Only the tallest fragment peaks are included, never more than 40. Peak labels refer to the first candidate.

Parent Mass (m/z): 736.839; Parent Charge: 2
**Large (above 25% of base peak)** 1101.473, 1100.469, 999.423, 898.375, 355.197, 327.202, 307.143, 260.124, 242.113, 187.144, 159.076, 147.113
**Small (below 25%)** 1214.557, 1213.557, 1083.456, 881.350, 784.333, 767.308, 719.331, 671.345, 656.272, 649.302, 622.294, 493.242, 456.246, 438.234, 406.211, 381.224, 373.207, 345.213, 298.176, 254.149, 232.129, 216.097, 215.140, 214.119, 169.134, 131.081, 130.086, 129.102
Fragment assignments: [(129.102, "y1-H2O"), (130.086, "y1-NH3"), (131.081, "a2"), (147.113, "y1"), (159.076, "b2"), (187.144, "internal TL-CO"), (215.140, "internal TL"), (216.097, "internal TN"), (232.129, "a3"), (242.113, "b3-H2O"), (260.124, "b3"), (307.143, "y2"), (345.213, "a4"), (355.197, "b4-H2O"), (373.207, "b4"), (406.211, "y3"), (456.246, "b5-H2O"), (493.242, "y4"), (656.272, "y5"), (767.308, "y6-NH3"), (784.333, "y6"), (881.350, "y7-NH3"), (898.375, "y7"), (999.423, "y8"), (1100.469, "y9"), (1101.473, "y9 iso1"), (1213.557, "y10"), (1214.557, "y10 iso1")]
Peptide matches:
1. TGTLTTNQM(diox)SVC(cam)K | 0.90
Theoretical neutral mass: 1471.6647 Da; Share of listed intensity explained: 85%; Measured neutral mass: 1471.663 Da; Stretches of unproven order: T1-G2

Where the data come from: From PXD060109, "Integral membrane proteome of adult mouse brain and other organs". This sample is of Mus musculus origin. Recorded for this sample: genotype: wild type; material: skeletal muscle; extract: integral membrane fraction (carbonate-extracted); time: adult. Proteolytic enzyme: trypsin.